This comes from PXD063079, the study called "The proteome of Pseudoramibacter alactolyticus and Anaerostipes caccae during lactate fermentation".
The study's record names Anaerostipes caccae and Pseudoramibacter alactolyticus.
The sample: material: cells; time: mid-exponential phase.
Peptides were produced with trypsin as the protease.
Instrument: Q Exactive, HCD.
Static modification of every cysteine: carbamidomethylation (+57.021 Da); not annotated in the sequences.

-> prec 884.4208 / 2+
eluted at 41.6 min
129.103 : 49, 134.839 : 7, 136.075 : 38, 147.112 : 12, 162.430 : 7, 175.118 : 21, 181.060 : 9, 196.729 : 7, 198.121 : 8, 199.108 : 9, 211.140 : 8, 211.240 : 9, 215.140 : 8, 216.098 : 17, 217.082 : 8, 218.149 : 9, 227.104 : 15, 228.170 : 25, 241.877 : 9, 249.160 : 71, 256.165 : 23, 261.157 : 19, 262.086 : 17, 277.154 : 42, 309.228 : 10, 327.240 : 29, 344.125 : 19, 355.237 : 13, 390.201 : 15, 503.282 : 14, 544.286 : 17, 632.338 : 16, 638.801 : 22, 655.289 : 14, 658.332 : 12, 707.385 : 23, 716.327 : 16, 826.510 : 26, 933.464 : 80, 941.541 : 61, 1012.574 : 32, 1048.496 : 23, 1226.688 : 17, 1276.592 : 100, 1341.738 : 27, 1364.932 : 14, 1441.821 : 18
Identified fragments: y1 +K (147.11) | y2 +A (218.15) | y4 +GD (390.20) | y5 +I (503.28) | y7 +GF (707.39) | y9 +PE (933.46) | y10 +D (1048.50) | y12 +PM (1276.59) | y12^2 (638.80) | b2 +LY (277.15) | y1-18 (129.10) | y6-18 (632.34) | a2 (249.16) | int PE-28 (199.11) | int SQ (216.10) | int PE (227.10) | int PMD (344.13) | immonium Y (136.08)
Interpretation: LYSQPMDPEGFIGDAK (prob. 99%)
Monoisotopic mass: 1766.8185 Da
Error: +4.8 ppm
Matched intensity: 54%
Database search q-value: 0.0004
Protein: Flavin reductase like domain-containing protein (ANACAC_01354, B0MCR2)